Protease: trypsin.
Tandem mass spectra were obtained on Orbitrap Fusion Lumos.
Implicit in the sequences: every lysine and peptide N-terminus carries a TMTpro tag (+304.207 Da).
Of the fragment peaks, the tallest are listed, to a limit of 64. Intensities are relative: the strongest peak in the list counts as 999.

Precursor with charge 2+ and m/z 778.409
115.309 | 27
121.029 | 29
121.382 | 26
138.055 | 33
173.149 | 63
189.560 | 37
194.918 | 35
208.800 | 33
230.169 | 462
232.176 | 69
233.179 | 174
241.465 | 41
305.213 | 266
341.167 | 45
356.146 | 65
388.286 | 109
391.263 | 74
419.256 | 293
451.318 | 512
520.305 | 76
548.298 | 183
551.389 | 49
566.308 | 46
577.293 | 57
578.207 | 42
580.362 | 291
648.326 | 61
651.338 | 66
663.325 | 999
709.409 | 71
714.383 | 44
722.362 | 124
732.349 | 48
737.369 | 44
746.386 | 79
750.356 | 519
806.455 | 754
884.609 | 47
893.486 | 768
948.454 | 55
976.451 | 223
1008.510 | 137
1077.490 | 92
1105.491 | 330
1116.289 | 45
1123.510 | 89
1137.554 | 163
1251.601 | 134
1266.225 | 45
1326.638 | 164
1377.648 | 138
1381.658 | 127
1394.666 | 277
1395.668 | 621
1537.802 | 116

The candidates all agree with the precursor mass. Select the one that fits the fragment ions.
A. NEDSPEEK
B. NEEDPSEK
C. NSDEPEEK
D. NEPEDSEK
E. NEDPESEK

Selected: A, NEDSPEEK. b and y ions with a match: 13 for A, 8 for B, 9 for C, 8 for D and 10 for E.

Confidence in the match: confident
Peak labels:
* 305.213 = cleaved tag
* 356.146 = internal PEE
* 391.263 = a(1)
* 419.256 = b(1)
* 451.318 = y(1)
* 520.305 = a(2)
* 548.298 = b(2)
* 580.362 = y(2)
* 663.325 = b(3)
* 709.409 = y(3)
* 722.362 = a(4)
* 732.349 = b(4)-H2O
* 750.356 = b(4)
* 806.455 = y(4)
* 893.486 = y(5)
* 948.454 = a(6)
* 976.451 = b(6)
* 1008.510 = y(6)
* 1105.491 = b(7)
* 1137.554 = y(7)